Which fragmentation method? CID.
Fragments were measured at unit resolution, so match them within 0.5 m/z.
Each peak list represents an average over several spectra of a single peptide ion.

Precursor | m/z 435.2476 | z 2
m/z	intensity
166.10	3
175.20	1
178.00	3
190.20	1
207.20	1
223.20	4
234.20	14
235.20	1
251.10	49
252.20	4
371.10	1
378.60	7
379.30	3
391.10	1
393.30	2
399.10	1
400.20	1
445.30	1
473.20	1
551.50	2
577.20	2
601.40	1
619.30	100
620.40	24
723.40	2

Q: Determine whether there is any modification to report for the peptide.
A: No modifications to list.

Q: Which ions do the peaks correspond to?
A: y5 = 619.30; y6++ = 378.60; b2 = 251.10; b2-NH3 = 234.20; a2 = 223.20; y5 13C = 620.40

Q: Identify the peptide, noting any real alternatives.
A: LHPEFVK [near certain]

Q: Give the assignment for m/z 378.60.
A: It is y6++ at m/z 378.60: the last 6 residues (HPEFVK), charge 2+.